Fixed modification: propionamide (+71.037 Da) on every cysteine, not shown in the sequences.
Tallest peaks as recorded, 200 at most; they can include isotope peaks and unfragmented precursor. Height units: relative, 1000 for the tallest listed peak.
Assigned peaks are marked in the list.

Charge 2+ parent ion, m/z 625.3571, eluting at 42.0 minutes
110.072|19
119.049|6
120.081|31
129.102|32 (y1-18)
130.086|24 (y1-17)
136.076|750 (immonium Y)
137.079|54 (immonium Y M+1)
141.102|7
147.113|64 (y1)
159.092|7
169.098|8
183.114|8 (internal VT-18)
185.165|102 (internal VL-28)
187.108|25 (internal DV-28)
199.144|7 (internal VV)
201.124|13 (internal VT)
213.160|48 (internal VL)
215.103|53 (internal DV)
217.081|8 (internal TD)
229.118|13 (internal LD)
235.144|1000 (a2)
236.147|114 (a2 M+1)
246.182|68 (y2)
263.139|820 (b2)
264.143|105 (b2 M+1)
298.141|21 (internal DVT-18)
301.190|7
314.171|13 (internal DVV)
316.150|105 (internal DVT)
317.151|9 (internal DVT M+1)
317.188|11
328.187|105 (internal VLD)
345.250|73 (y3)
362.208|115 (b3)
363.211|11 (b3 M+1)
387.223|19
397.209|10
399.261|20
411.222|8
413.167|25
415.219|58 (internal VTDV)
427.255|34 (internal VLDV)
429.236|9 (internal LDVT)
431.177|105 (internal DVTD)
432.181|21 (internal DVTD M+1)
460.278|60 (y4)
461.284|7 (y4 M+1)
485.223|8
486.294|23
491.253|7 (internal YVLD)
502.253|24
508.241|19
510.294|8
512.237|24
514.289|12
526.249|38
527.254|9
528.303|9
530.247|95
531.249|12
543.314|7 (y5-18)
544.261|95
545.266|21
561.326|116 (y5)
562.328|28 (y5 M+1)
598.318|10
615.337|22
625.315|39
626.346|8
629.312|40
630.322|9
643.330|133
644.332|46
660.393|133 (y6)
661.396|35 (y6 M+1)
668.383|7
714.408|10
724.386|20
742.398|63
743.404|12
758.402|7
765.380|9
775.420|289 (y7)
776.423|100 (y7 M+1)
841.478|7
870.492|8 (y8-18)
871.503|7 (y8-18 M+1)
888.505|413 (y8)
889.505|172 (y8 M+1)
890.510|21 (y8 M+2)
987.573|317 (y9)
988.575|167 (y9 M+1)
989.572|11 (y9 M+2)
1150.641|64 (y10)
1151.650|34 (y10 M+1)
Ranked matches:
1. VYVLDVTDVVK | very strong
Modifications: none | Elemental formula: C58H96N12O18 | Monoisotopic mass: 1248.6966 Da | Error: +2.5 ppm | Share of listed intensity explained: 85% | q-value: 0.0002 | Observed mass: 1248.700 Da | Order not shown by the fragments: none

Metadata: The protein sample was treated with trypsin for digestion. The instrument was Q Exactive.